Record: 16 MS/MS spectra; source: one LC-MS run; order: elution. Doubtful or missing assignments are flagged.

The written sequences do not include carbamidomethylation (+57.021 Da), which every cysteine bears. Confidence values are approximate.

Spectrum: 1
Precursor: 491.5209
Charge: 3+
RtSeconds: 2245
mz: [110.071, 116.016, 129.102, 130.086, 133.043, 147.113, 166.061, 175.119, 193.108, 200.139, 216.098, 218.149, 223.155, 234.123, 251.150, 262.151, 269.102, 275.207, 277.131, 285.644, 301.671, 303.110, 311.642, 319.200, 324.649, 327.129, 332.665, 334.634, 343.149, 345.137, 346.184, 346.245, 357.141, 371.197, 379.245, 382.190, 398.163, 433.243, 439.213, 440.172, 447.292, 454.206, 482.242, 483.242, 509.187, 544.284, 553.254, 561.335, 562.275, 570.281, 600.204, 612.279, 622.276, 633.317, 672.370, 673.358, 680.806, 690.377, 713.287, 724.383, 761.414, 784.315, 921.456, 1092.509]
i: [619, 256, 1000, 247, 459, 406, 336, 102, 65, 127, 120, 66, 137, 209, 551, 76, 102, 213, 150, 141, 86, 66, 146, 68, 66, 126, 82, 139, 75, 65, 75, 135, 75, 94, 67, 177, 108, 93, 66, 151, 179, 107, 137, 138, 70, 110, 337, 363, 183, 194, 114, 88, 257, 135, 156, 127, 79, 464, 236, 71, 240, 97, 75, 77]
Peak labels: none made
Best match: not identified
Part of the spectrum fits: IHMGNCAENTAKK [z=3] - y1 147.11, b2 251.15, y2 275.21, y3 346.25, b3 382.19, b4 439.21, y4 447.29, b5 553.25, y5 561.34, y6 690.38, b6 713.29, y7 761.41, y10 1092.51

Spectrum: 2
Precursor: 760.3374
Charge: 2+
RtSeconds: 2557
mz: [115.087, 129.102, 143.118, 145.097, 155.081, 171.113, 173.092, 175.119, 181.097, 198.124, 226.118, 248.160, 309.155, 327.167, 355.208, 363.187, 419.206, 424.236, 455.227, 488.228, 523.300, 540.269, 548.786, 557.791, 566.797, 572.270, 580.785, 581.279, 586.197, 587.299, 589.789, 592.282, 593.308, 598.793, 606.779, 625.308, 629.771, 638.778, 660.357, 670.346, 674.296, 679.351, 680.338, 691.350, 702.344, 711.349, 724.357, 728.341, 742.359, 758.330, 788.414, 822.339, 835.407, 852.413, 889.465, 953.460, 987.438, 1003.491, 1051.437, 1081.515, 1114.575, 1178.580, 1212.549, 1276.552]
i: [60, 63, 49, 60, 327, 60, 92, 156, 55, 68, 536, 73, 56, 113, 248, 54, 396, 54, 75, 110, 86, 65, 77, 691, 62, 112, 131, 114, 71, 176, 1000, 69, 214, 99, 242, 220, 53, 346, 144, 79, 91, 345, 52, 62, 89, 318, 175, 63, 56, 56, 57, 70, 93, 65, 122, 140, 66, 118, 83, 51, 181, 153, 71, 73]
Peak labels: none made
Best match: unknown

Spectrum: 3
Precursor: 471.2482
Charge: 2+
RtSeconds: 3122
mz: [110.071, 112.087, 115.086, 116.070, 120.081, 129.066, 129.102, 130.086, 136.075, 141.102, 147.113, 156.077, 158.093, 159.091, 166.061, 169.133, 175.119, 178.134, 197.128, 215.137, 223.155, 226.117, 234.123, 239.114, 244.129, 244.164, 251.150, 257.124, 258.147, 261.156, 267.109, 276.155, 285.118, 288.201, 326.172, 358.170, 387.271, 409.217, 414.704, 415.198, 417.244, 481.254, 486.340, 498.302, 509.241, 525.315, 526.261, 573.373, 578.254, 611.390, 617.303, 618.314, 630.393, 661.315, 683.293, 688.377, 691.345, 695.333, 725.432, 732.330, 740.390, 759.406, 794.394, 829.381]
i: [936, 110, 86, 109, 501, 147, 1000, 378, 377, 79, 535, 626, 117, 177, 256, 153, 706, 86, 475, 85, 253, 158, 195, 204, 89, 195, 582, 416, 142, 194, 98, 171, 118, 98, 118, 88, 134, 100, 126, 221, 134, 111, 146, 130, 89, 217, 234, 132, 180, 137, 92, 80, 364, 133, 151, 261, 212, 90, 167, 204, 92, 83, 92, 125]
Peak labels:
147.11  y1 +K
261.16  y2 +N
578.25  y5 +GME
691.35  y6 +I
414.70  y7 2+ +H
251.15  b2 +LH
129.10  y1-H2O
130.09  y1-NH3
244.13  y2-NH3
223.16  a2
110.07  immonium H
Best match: LHIGMENK [0.85] or anything else [0.15]

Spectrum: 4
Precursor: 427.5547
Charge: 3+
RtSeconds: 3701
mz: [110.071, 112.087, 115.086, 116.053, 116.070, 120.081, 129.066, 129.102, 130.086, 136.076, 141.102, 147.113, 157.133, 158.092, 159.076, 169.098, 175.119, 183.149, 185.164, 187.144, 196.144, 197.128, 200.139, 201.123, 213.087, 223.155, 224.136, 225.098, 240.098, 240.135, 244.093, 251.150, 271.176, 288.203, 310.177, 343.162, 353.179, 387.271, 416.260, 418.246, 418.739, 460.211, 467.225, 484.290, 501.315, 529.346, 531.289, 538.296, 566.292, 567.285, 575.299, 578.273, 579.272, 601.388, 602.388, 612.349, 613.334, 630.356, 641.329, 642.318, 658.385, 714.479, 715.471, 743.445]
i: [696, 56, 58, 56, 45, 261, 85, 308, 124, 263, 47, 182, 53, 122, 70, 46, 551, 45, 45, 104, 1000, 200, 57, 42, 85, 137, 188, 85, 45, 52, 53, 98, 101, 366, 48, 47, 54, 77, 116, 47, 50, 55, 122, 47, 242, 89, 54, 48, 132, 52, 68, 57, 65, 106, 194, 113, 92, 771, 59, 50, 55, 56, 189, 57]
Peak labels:
175.12  y1 +R
288.20  y2 +I
531.29  y4 +QD
158.09  y1-NH3
271.18  y2-NH3
642.32  y5-H2O
240.14  b2-H2O
112.09  immonium R-NH3
136.08  immonium Y
Best match: EKYSLEQDIR [0.65] or anything else [0.35]

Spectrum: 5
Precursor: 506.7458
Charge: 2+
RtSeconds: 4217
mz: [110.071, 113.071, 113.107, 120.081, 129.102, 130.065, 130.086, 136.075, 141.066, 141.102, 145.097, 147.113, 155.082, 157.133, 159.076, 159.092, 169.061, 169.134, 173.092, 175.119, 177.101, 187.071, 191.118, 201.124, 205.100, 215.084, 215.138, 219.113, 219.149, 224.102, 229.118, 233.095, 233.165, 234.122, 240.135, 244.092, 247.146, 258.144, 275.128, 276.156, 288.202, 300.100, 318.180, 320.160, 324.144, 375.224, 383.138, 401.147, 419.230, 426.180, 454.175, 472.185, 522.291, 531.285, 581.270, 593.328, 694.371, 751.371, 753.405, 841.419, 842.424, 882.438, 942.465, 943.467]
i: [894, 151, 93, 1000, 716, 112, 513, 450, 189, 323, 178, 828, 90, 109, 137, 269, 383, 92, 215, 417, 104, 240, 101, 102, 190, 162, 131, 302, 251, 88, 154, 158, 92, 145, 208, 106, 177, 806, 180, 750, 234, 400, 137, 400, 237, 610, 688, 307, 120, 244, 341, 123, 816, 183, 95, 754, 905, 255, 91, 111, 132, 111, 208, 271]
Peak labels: none made
Best match: unknown

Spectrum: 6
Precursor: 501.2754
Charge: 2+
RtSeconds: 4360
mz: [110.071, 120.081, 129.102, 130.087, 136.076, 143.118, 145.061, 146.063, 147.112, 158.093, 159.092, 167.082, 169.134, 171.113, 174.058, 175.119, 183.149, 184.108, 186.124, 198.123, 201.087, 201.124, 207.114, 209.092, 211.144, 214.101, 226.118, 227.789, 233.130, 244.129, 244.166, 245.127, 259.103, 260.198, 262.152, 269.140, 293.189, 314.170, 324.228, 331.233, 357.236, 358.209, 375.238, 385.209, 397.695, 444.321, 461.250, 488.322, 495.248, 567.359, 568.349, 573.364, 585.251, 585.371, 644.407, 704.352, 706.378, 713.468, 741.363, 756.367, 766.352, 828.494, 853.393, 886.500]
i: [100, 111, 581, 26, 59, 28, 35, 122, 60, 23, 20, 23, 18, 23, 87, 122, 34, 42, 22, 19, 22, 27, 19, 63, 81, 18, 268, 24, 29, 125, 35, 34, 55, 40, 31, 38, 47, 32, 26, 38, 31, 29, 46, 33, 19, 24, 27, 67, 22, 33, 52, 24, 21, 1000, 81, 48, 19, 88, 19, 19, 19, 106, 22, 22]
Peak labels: none made
Best match: no reliable match

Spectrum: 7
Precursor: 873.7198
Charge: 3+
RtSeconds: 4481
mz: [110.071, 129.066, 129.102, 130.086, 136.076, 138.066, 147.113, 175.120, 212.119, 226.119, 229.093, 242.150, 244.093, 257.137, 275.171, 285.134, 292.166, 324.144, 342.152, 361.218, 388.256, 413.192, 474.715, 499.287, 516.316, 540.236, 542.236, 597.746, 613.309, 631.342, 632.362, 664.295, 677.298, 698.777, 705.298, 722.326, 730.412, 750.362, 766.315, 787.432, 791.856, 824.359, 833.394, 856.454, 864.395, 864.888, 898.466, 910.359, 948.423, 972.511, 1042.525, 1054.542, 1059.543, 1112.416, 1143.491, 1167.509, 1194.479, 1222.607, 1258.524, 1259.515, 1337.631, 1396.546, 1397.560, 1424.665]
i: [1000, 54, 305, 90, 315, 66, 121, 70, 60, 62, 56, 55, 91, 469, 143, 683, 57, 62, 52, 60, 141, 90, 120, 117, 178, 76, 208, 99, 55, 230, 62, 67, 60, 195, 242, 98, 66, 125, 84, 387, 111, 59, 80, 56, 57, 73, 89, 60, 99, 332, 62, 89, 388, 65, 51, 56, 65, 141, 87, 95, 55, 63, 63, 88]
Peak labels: none made
Best match: unidentified

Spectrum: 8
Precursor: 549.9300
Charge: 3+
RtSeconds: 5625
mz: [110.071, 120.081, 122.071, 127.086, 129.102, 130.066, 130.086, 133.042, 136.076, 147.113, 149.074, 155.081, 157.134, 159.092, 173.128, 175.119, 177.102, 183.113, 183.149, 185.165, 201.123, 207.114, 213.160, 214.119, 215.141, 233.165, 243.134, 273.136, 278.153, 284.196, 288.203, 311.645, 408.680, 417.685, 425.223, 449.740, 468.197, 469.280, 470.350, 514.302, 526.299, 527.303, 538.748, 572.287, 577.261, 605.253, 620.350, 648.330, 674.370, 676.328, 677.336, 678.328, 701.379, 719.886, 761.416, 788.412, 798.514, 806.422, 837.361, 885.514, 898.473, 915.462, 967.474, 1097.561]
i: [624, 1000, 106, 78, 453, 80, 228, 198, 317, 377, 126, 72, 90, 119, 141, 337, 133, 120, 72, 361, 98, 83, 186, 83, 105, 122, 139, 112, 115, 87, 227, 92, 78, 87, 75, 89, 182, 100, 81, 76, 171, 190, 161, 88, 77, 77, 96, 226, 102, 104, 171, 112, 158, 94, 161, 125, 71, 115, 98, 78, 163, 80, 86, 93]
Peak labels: none made
Best match: no reliable match

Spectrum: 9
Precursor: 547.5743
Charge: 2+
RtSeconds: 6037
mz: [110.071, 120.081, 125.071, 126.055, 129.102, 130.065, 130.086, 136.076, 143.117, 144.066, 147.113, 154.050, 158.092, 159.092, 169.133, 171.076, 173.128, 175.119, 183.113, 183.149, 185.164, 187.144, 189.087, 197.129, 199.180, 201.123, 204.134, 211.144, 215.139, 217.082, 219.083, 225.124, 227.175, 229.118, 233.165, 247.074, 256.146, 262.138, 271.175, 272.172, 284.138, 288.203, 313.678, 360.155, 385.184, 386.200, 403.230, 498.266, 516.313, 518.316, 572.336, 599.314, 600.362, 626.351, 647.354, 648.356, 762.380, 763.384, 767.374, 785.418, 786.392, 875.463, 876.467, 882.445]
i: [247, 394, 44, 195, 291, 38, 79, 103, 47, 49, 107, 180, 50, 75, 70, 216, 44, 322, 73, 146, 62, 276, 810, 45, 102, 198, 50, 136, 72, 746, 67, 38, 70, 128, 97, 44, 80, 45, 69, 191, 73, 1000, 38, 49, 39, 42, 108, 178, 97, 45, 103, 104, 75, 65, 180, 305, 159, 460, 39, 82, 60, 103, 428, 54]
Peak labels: none made
Best match: unknown
Part of the spectrum fits: SELDMLDIR [z=2] - y1 175.12, b2 217.08, y2 288.20, y3 403.23, y4 516.31, y5 647.35, y6 762.38, y7 875.46

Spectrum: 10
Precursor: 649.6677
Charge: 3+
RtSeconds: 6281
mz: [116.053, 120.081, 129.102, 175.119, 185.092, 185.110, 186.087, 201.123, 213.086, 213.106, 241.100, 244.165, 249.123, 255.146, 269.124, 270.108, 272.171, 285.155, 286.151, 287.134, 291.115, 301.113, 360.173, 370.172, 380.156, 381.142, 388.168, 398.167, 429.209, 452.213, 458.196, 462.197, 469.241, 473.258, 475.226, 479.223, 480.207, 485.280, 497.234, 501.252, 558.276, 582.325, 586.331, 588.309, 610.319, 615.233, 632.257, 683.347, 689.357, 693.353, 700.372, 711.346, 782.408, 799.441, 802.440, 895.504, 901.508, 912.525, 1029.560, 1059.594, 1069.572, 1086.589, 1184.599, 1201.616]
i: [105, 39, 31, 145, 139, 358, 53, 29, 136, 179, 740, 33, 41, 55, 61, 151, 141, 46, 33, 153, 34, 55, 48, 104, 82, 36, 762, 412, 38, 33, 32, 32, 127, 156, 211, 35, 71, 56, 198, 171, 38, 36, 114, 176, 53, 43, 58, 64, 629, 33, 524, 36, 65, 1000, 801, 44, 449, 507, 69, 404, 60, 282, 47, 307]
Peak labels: none made
Best match: unknown

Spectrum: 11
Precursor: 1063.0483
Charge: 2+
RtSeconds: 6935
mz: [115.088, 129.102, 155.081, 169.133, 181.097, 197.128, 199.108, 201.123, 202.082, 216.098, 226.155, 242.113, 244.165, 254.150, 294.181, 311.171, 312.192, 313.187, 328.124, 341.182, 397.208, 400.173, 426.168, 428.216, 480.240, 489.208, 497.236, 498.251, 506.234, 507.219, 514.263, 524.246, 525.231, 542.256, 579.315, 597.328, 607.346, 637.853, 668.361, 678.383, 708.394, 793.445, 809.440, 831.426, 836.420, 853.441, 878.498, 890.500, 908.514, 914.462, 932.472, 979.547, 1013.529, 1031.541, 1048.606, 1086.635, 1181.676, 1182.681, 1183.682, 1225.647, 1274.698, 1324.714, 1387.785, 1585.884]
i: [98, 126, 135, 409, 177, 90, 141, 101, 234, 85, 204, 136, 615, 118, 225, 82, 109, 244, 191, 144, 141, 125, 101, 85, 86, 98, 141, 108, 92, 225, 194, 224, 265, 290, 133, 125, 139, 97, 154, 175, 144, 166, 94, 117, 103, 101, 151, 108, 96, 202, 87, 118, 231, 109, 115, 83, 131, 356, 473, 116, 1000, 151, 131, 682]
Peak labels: none made
Best match: unknown

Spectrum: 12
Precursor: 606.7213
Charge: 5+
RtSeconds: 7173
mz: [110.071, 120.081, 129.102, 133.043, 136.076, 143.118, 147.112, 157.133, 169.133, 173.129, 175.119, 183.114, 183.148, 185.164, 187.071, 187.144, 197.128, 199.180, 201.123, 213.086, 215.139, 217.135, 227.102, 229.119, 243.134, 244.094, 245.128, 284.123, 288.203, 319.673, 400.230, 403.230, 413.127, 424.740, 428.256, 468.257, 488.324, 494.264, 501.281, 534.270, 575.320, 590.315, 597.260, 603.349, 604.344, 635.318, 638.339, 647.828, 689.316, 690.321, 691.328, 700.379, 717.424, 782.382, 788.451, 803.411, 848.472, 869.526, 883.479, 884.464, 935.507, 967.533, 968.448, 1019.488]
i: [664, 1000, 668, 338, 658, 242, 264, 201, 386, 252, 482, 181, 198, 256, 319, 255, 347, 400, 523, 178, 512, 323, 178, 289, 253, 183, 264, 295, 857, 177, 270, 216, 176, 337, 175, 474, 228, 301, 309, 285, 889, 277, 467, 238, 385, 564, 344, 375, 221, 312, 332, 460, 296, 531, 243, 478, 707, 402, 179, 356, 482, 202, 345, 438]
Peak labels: none made
Best match: no peptide assigned
Part of the spectrum fits: KGLEFPMTDLDMLSPIHTPQR [z=4] - y1 175.12, y3 400.23, y4 501.28, b5 575.32, y5 638.34, b7 803.41, y7 848.47, y8 935.51, b9 1019.49

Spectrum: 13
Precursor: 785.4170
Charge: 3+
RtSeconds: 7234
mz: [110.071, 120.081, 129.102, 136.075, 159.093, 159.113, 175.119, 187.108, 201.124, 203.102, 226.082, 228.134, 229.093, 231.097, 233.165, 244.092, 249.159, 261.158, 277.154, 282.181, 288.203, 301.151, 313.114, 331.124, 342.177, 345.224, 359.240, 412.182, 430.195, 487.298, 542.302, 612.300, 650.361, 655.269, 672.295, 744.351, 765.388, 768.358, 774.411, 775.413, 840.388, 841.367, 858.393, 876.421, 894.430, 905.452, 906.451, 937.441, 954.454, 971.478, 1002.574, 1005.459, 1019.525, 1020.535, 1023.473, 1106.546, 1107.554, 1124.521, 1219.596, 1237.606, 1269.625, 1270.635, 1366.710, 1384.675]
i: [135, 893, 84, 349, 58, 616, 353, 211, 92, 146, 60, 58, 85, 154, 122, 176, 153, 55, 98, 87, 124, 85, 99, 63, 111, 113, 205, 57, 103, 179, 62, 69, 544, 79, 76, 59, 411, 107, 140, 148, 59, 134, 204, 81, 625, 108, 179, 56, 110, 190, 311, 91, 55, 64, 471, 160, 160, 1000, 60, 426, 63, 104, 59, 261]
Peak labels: none made
Best match: no peptide assigned
Part of the spectrum fits: SVNESLNNLFITEEDYQALR [z=3] - y1 175.12, b2 187.11, y2 288.20, b3 301.15, y3 359.24, b4 430.20, y4 487.30, y5 650.36, b7 744.35, y6 765.39, b8 858.39, y7 894.43, b9 971.48, y8 1023.47, y9 1124.52, y10 1237.61, y11 1384.68

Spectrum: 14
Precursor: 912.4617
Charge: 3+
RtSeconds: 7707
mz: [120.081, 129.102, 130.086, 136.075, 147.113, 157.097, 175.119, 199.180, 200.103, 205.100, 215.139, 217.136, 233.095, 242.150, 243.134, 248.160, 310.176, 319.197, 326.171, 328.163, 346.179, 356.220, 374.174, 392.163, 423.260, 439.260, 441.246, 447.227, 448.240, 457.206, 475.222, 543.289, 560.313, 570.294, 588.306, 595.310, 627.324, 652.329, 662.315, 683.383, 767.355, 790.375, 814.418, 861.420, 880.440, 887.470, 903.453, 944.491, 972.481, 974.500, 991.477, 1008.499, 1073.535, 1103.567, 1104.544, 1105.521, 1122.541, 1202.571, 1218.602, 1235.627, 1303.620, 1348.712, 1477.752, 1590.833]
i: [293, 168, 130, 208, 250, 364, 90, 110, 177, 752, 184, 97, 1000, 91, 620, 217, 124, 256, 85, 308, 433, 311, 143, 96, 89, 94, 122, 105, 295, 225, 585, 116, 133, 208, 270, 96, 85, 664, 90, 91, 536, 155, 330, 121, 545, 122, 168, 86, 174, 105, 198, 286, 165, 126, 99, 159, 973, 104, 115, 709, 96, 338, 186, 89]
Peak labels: none made
Best match: no confident match
Part of the spectrum fits: TMLELLNQLDGFEATK [z=2] - y1 147.11, b2 233.10, y2 248.16, y3 319.20, b3 346.18, y4 448.24, b4 475.22, b5 588.31, y5 595.31, y6 652.33, y7 767.36, y8 880.44, y9 1008.50, y10 1122.54, y11 1235.63, y12 1348.71, y13 1477.75, y14 1590.83

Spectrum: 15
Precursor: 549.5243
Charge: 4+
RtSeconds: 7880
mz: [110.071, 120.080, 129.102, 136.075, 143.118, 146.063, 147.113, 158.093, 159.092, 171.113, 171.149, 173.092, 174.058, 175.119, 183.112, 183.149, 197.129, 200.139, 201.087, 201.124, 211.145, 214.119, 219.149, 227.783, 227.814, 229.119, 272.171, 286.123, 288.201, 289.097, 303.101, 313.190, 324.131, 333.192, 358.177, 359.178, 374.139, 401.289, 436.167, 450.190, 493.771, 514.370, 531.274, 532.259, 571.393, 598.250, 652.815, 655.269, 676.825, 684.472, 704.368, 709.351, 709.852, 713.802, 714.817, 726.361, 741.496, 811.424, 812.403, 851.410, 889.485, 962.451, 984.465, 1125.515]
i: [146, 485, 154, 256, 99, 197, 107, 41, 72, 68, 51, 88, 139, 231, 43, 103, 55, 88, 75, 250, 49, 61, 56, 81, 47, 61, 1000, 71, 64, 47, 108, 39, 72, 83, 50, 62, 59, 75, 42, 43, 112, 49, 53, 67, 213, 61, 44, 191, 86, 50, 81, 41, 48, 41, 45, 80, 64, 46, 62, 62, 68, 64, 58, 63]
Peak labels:
175.12  y1 +R
272.17  y2 +P
812.40  y13 2+
174.06  b1 +(+42.01)-M
303.10  b2 +E
374.14  b3 +A
158.09  y1-NH3
146.06  a1
324.13  int. HAD
110.07  immonium H
136.08  immonium Y
Best match: (+42.01)-MEAVVNLYHELMKHADPR [0.70] or anything else [0.30]

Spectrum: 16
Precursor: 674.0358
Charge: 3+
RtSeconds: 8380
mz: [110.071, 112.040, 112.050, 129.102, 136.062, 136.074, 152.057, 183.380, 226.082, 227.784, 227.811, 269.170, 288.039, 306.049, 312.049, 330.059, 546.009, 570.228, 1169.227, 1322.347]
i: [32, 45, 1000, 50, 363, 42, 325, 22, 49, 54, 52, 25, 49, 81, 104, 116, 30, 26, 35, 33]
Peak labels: none made
Best match: no confident match

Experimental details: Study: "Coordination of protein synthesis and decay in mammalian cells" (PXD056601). The analysed material came from Mus musculus. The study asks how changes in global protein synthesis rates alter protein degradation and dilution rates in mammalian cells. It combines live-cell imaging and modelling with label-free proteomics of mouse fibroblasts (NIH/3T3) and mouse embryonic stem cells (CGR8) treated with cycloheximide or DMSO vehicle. Enzyme used for proteolysis: trypsin. Mass spectrometer Orbitrap Exploris 480, fragmentation HCD.